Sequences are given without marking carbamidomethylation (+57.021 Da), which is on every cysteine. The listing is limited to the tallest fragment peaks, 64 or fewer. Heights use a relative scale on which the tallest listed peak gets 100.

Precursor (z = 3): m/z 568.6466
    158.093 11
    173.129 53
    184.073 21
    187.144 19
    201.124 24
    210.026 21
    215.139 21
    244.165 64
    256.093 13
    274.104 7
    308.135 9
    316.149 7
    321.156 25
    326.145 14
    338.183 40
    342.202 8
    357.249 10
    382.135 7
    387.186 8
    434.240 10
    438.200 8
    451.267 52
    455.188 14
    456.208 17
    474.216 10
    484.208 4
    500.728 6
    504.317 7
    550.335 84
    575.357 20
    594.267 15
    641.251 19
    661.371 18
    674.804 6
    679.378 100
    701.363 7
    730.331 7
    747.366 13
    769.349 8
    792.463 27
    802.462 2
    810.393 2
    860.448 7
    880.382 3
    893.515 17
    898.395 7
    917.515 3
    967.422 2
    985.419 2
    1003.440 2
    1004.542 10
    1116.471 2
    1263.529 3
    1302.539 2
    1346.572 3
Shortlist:
1) SLDTGIISDNIAFLPK [99%]
Modifications: none
Matched intensity: 28%
Cleavages seen: 9 of 15
Precursor neutral mass: 1702.918 Da
Specificity: one end was not made by the enzyme
Peaks accounted for: y2 at 244.165; y3 at 357.249; y4 at 504.317; y5 at 575.357; y8 at 917.515; y9 at 1004.542; b2 at 201.124; b3 at 316.149; b5 at 474.216; b5-18 at 456.208; a2 at 173.129; int. DTG-18 at 256.093; int. DTG at 274.104; int. LDTG at 387.186

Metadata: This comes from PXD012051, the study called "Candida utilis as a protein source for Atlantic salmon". The specimen is from Salmo salar. Sample conditions: material: blood plasma. Digested with trypsin. Run on Q Exactive.